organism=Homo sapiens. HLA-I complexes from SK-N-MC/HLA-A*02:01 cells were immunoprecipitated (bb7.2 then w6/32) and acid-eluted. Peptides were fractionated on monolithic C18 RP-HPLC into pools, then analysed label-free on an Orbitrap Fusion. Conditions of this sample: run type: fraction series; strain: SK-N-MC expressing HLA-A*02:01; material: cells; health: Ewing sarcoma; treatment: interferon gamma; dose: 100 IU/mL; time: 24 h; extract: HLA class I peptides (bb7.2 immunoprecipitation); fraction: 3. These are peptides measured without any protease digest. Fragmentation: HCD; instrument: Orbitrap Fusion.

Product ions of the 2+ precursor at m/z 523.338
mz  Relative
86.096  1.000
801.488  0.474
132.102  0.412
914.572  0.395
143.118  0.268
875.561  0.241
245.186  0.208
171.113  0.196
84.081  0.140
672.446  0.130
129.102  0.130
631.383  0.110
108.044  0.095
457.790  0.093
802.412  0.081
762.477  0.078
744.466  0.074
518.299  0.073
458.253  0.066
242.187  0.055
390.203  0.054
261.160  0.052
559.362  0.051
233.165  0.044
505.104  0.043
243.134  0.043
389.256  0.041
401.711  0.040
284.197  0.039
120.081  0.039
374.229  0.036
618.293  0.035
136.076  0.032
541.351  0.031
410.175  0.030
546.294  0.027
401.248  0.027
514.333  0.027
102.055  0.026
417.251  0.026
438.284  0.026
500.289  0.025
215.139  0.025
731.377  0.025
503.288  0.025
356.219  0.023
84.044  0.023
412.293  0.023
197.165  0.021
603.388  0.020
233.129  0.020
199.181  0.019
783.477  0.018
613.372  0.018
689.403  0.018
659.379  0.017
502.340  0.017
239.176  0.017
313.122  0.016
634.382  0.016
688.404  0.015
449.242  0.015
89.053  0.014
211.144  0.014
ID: AVIKFLELL (0.99)
Intensity explained: 82% | Bond coverage: 7 of 8 | Protein match: DNA mismatch repair protein Msh2 (MSH2, P43246) | Protein positions: 272-280
Assigned peaks: 86.10 = immonium L/I; 801.49 = b7; 132.10 = y1; 914.57 = b8; 143.12 = a2; 875.56 = y7; 245.19 = y2; 171.11 = b2; 84.08 = immonium K-NH3; 672.45 = b6; 457.79 = b8++; 762.48 = y6; 744.47 = y6-H2O; 518.30 = int(KFLE); 242.19 = int(IK); 390.20 = int(FLE); 261.16 = int(FL); 559.36 = b5; 233.17 = int(FL-CO); 243.13 = int(LE); 389.26 = int(IKF); 284.20 = b3; 120.08 = immonium F; 374.23 = y3; 541.35 = b5-H2O; 401.25 = b7++; 514.33 = precursor-H2O++; 102.06 = immonium E; 438.28 = y7++; 215.14 = int(LE-CO); 503.29 = int(FLEL); 356.22 = y3-H2O; 84.04 = immonium E-H2O; 412.29 = b4; 783.48 = b7-H2O; 502.34 = int(IKFL); 634.38 = y5